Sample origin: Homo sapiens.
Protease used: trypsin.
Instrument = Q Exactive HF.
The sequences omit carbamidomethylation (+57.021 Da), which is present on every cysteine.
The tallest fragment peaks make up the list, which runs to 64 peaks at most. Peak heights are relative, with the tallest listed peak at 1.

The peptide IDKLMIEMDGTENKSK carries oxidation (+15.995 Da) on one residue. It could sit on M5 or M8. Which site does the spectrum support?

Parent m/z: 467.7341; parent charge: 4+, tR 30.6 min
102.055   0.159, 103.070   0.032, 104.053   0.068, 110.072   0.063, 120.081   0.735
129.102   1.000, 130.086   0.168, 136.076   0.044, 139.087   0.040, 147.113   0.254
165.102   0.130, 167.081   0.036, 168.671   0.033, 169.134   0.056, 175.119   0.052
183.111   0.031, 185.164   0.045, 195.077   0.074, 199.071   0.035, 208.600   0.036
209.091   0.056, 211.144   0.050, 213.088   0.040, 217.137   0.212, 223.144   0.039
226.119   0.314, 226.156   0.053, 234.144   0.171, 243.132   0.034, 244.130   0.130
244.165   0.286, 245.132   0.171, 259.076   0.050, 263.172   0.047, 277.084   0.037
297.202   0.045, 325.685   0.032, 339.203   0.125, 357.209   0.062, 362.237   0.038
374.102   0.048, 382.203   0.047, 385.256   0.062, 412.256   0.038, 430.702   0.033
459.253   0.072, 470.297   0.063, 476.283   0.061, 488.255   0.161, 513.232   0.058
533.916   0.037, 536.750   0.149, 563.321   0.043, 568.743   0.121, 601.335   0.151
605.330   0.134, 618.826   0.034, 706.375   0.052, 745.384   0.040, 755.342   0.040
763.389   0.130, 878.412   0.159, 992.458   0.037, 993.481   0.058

The site is M8, that is, IDKLMIEM[Oxidation]DGTENKSK. There is a fit between y9++ at 513.232 and b5 at 601.335 and M8, and none between y9++ at 513.232 and b5 at 601.335 and M5.

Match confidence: almost certain, 98%
Peak annotations: 147.113 [y1], 234.144 [y2], 362.237 [y3], 476.283 [y4], 605.330 [y5], 706.375 [y6], 763.389 [y7], 382.203 [y7++], 878.412 [y8], 513.232 [y9++], 357.209 [b3], 470.297 [b4], 601.335 [b5], 129.102 [y1-H2O], 130.086 [y1-NH3], 459.253 [y4-NH3], 745.384 [y7-H2O], 430.702 [y8-H2O++], 568.743 [y10-H2O++], 339.203 [b3-H2O], 488.255 [internal-DKLM], 102.055 [E immonium], 104.053 [M immonium]